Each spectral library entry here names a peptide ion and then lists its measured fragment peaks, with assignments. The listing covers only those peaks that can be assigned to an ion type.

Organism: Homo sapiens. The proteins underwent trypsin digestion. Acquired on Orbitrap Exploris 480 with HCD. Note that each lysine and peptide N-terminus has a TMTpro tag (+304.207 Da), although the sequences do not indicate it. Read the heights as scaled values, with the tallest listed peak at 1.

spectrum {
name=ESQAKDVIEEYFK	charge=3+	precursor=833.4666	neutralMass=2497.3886
| m/z | abundance | label |
| ----- | ----- | ----- |
| 451.3198 | 1.00 | y1+ |
| 305.2144 | 0.80 | tag ion |
| 634.3607 | 0.54 | b6++ |
| 136.0758 | 0.50 | imm Y |
| 120.0809 | 0.40 | imm F |
| 434.2573 | 0.37 | b1+ |
| 598.3885 | 0.33 | y2+ |
| 761.4523 | 0.28 | y3+ |
| 1019.5355 | 0.25 | y5+ |
| 683.8946 | 0.22 | b7++ |
| 720.3857 | 0.20 | b4+ |
| 649.3451 | 0.20 | b3+ |
| 890.4947 | 0.18 | y4+ |
| 406.2610 | 0.14 | a1+ |
| 1132.6207 | 0.14 | y6+ |
| 869.4806 | 0.13 | b10++ |
}
How sure: almost certain, 99%

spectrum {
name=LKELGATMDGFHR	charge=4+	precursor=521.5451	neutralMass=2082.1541
| m/z | abundance | label |
| ----- | ----- | ----- |
| 490.3253 | 1.00 | b3++ |
| 110.0714 | 0.95 | imm H |
| 516.2680 | 0.80 | y4+ |
| 175.1191 | 0.74 | y1+ |
| 631.2946 | 0.70 | y5+ |
| 305.2147 | 0.56 | tag ion |
| 575.3779 | 0.55 | b5++ |
| 418.2986 | 0.46 | b1+ |
| 425.8040 | 0.43 | b2++ |
| 120.0809 | 0.43 | imm F |
| 762.3350 | 0.32 | y6+ |
| 610.8965 | 0.31 | b6++ |
| 312.1782 | 0.22 | y2+ |
| 538.3524 | 0.22 | b4-NH3++ |
| 546.8673 | 0.21 | b4++ |
| 295.1517 | 0.16 | y2-NH3+ |
| 390.3042 | 0.15 | a1+ |
| 863.3830 | 0.13 | y7+ |
| 158.0926 | 0.10 | y1-NH3+ |
| 661.4212 | 0.10 | b7++ |
| 614.2668 | 0.09 | y5-NH3+ |
| 258.6377 | 0.09 | y4++ |
}
How sure: almost certain, 99%

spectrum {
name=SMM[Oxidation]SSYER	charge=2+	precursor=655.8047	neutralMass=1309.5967
| m/z | abundance | label |
| ----- | ----- | ----- |
| 175.1191 | 1.00 | y1+ |
| 623.8069 | 0.61 | prec-CH4SO++ |
| 136.0759 | 0.47 | imm Y |
| 158.0927 | 0.23 | y1-NH3+ |
| 392.2473 | 0.21 | b1+ |
| 641.2902 | 0.18 | y5+ |
| 523.2878 | 0.17 | b2+ |
| 112.0871 | 0.17 | imm R-NH3 |
| 364.2519 | 0.16 | a1+ |
| 554.2583 | 0.14 | y4+ |
| 780.3889 | 0.13 | b5-CH4SO+ |
| 287.1351 | 0.12 | y2-NH3+ |
| 305.2149 | 0.12 | tag ion |
}
How sure: highly likely, 95%